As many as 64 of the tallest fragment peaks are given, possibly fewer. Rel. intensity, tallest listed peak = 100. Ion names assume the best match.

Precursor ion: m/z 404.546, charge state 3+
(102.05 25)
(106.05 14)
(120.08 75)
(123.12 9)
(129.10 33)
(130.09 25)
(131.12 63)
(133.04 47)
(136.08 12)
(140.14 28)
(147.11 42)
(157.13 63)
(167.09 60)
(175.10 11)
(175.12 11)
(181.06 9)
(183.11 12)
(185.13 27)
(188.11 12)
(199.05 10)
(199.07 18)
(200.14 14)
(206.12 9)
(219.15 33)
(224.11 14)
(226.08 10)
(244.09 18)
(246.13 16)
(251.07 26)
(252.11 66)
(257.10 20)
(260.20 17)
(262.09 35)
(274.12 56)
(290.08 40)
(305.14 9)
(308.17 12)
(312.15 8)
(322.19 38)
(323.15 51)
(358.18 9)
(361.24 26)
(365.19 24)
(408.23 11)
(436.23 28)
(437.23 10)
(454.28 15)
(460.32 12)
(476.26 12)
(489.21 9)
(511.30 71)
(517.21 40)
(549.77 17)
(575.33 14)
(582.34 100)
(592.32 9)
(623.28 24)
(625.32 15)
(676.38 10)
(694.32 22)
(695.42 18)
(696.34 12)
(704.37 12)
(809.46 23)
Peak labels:
y1: 147.11
y2: 260.20
y4: 511.30
y5: 582.34
y6: 695.42
y7: 809.46
y9^2+: 549.77
b2: 274.12
b4: 517.21
y1-18: 129.10
y1-17: 130.09
a2: 246.13
a4: 489.21
int AGH[Carbamidomethyl]: 323.15
int GH[Carbamidomethyl]L: 365.19
int IAGH[Carbamidomethyl]: 436.23
immonium E: 102.05
immonium C(cam): 133.04
Proposed sequence: LC[Carbamidomethyl]ENIAGH[Carbamidomethyl]LK
Confidence: 75%
Runners-up: another sequence or form (25%)

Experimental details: The specimen is from Homo sapiens. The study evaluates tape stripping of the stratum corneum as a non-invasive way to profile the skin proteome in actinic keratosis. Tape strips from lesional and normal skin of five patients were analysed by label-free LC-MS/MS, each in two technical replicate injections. Recorded for this sample: material: skin stratum corneum (tape strip); clinical group: normal skin. The proteins were cleaved with trypsin. Acquisition details: instrument Q Exactive, fragmentation HCD.